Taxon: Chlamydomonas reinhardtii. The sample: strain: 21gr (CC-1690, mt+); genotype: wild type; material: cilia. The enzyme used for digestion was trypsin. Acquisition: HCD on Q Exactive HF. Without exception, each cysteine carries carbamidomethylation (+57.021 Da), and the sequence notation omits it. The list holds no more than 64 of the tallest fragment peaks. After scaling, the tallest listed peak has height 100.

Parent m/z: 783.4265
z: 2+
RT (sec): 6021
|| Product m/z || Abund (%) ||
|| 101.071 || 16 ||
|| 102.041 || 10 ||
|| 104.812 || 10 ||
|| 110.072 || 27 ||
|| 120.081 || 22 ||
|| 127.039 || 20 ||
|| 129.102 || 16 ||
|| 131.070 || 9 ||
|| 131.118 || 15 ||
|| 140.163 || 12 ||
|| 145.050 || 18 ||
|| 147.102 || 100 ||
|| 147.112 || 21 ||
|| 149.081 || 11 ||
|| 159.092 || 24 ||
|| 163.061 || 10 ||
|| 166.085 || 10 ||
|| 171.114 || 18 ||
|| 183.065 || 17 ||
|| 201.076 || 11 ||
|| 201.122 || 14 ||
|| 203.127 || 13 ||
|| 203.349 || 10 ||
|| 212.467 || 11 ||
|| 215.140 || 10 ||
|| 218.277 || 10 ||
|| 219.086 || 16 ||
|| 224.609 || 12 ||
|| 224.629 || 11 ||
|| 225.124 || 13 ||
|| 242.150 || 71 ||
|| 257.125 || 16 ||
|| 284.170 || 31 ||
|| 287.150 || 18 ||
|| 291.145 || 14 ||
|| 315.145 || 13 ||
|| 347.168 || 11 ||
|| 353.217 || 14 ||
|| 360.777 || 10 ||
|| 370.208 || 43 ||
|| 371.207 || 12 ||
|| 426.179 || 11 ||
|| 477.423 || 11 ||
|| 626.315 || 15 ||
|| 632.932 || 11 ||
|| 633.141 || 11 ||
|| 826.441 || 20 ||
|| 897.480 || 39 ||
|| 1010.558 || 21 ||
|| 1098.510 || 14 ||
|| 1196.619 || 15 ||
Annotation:
* 101.071 = imm(Q)
* 110.072 = imm(H)
* 129.102 = y1-H2O
* 147.112 = y1
* 159.092 = imm(W)
* 225.124 = b2-NH3
* 242.150 = b2
* 284.170 = y2
* 370.208 = b3
* 371.207 = WIA internal
* 626.315 = y5
* 826.441 = y7
* 897.480 = y8
* 1010.558 = y9
* 1196.619 = y10
Peptide call: IQQWIASINDIHK, 99%
PTMs: none; Formula: C71H112N20O20; Calculated monoisotopic mass: 1564.8362 Da; Share of listed intensity explained: 41%; Bond coverage: 8 of 12; Species: Chlamydomonas reinhardtii; Measured neutral mass: 1564.838 Da; Order not shown by the fragments: I1-Q2, S7-I8, N9-I11